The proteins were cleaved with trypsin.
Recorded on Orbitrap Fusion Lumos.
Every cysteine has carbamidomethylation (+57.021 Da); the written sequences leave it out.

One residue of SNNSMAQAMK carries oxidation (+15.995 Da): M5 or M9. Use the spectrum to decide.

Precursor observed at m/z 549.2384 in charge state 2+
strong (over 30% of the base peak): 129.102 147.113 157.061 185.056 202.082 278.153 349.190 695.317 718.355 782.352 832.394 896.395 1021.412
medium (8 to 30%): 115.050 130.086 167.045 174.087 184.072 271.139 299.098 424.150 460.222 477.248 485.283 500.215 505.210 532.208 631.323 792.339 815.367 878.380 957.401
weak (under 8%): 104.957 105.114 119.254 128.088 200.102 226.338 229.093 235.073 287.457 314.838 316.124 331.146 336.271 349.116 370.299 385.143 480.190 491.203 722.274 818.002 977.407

Modification site M5, peptide SNNSM[+15.9949]AQAMK. Ion evidence (y2 at 278.153, y3 at 349.190 and y4 at 477.248) fits M5, not M9.

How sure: 99%
Marked peaks:
y1-18	129.10
y1-17	130.09
y1	147.11
a2	174.09
b2-18	184.07
b2-17	185.06
int AQ	200.10
b2	202.08
int NN	229.09
int SM[+15.9949]	235.07
int AQA	271.14
y2	278.15
b3-17	299.10
b3	316.12
int QAM	331.15
int NSM[+15.9949]	349.12
y3	349.19
b4-18	385.14
y4-17	460.22
y4	477.25
y6-64	631.32
y6	695.32
y7-64	718.36
y7	782.35
y8-64	832.39
y8-18	878.38
y8	896.40